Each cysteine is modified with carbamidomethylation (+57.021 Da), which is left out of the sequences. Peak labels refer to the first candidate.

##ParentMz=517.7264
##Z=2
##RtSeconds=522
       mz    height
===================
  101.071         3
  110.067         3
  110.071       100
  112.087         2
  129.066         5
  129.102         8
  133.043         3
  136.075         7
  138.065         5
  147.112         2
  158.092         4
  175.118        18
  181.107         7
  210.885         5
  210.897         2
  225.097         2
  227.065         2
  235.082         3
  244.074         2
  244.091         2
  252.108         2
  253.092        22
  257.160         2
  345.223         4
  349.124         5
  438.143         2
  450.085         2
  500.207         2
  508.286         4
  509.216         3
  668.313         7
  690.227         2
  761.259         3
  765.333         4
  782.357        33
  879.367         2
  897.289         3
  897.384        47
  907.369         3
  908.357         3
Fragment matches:
  110.071 Imm-H
  112.087 Imm-R-NH3
  133.043 Imm-C(cam)
  136.075 Imm-Y
  158.092 y1-NH3
  175.118 y1
  225.097 a2
  235.082 b2-H2O
  253.092 b2
  257.160 y2-NH3
  345.223 y3
  349.124 b3-H2O
  438.143 int. NCY
  508.286 y4
  509.216 parent-NH3++
  668.313 y5
  690.227 b5
  761.259 b6
  765.333 y6-NH3
  782.357 y6
  879.367 y7-H2O
  897.384 y7
Top hit: HDNCYAVR
Posterior probability: 99%
Modified residues: only the fixed ones
Theoretical neutral mass: 1033.4400 Da
Error: -1.7 ppm
Intensity explained: 82%
Cleavages seen: 7 of 7
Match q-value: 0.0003
Source protein: phosphoenolpyruvate carboxykinase (GTP) (LOC116303070, A0A6P8IMW7)
Location: 93-100
Observed mass: 1033.438 Da

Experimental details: The specimen is from Actinia fragacea. The peptides come from proteins digested with trypsin. The measurements used Q Exactive HF as the mass spectrometer and HCD for fragmentation.